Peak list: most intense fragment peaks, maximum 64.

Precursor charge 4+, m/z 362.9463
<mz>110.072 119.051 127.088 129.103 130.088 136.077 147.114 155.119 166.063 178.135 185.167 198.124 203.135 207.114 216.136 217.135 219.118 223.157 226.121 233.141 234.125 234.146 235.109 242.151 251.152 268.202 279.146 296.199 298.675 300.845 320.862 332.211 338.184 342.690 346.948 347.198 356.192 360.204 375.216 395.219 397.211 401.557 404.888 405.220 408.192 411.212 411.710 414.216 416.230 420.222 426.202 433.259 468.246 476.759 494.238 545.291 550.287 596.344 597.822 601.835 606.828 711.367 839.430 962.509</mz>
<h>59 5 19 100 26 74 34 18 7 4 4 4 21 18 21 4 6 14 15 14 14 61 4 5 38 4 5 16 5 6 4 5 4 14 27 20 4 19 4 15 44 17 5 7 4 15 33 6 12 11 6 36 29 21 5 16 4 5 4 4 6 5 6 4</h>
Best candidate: M[Oxidation]VLHIQDKAYSK - very high
PTMs: oxidation on M1
Chemical formula: C64H105N17O19S
Calculated mass: 1447.7493 Da
Bonds covered: 10 of 11
Source protein: tRNA wybutosine-synthesizing protein 5 (TYW5, A2RUC4)
Precursor neutral mass: 1447.756 Da
Annotated peaks: [(147.114, "y1"), (234.146, "y2"), (397.211, "y3"), (468.246, "y4"), (596.344, "y5"), (298.675, "y5^2"), (711.367, "y6"), (356.192, "y6^2"), (839.430, "y7"), (420.222, "y7^2"), (476.759, "y8^2"), (545.291, "y9^2"), (601.835, "y10^2"), (401.557, "y10^3"), (129.103, "y1-H2O"), (130.088, "y1-NH3"), (216.136, "y2-H2O"), (411.212, "y7-H2O^2"), (411.710, "y7-NH3^2"), (296.199, "b3-CH4SO"), (433.259, "b4-CH4SO"), (219.118, "a2"), (346.948, "p-CH4SO^4"), (207.114, "int. AY-CO"), (223.157, "int. LH-CO"), (235.109, "int. AY"), (242.151, "int. IQ"), (251.152, "int. LH"), (494.238, "int. HIQD"), (110.072, "imm H"), (136.077, "imm Y"), (347.198, "p-CH4SO^4 isotope")]

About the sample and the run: Source organism: Homo sapiens. The enzyme used for digestion was trypsin. The fragments were produced by HCD.